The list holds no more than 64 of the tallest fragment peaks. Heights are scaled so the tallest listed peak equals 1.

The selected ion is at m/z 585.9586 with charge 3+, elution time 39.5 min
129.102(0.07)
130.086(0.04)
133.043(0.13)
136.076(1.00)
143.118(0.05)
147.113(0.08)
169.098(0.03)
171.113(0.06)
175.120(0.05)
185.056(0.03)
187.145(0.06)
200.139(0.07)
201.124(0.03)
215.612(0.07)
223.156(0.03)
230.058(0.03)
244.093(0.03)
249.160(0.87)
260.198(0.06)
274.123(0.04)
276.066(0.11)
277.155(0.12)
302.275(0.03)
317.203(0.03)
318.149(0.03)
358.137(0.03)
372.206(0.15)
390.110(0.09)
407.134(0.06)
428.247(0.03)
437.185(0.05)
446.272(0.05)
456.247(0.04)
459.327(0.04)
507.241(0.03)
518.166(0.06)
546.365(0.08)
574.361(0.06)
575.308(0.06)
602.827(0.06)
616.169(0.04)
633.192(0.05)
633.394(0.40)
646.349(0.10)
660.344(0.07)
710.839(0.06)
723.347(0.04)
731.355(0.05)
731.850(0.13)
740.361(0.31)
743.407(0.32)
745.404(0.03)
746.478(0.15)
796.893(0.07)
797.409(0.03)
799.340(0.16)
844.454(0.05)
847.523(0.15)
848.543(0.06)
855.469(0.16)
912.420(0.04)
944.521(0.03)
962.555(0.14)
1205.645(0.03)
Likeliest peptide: HLM(ox)GESAGLTPAEATVR
Reliability: good
Next best: none
Modifications: oxidation on M3 | Chemical formula: C73H122N22O26S | Mass error: -4.6 ppm | Bonds covered: 7 of 16 | Observed mass: 1754.854 Da | Order not fixed by the main ion series: H1-G8, A14-V16
Peak annotations:
- y7, 743.407
- b8, 799.340
- y7++, 372.206
- y6, 646.349
- y5, 575.308
- y8, 844.454
- y4, 446.272
- y1, 175.120
- b9, 912.420
- a2, 223.156
- b10++, 507.241

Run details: Organism(s): Ectocarpus siliculosus. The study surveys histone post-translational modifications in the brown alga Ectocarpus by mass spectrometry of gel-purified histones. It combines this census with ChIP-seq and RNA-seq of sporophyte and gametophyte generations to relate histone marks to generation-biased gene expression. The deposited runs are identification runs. Sample details: strain: Ec32; material: histones from isolated nuclei; extract: acid-extracted histones, SDS-PAGE gel band, protease digest. The peptides result from digestion with trypsin. The mass spectrometer used was Q Exactive HF-X, with HCD as the fragmentation method.